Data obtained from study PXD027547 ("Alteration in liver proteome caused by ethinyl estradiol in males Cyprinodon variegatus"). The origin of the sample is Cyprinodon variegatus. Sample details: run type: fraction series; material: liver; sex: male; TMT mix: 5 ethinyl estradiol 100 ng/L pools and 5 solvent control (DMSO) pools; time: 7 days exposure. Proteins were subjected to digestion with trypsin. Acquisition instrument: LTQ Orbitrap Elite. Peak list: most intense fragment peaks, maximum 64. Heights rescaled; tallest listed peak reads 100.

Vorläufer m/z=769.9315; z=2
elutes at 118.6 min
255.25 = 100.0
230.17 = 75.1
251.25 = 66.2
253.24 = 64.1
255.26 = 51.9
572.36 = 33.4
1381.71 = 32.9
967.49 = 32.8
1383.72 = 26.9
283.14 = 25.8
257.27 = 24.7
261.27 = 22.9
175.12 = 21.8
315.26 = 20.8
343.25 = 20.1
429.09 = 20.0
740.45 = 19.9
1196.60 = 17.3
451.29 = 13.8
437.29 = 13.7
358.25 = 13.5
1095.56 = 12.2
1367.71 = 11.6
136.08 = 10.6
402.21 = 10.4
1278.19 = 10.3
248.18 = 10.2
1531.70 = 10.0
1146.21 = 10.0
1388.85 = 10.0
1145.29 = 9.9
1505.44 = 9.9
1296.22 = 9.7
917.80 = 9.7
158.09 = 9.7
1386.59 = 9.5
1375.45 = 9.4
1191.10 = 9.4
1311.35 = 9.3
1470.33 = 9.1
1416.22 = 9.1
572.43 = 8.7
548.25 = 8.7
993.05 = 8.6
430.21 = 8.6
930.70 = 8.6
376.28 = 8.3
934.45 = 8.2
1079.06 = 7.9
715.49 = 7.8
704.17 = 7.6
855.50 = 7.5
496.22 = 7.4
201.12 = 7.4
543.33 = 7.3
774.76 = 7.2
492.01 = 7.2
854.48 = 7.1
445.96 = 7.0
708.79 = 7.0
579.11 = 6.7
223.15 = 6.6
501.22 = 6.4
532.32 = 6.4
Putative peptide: [TMT6plex]-LTQPANFYSLR
Conf.: 99%
Could also be: -
Modified residues: a TMT 6/10/11-plex tag on the N-terminus; Chemical formula: C68[13C]4H112N17[15N]O19; Backbone bonds with an ion: 6 of 10; Residues whose order the peaks leave open: P4-A5, F7-L10
Assigned peaks:
136.08 imm Y
158.09 y1-NH3
175.12 y1
230.17 intact tag
315.26 a1
343.25 b1
572.36 b3
740.45 b5
854.48 b6
967.49 y8
1095.56 y9
1196.60 y10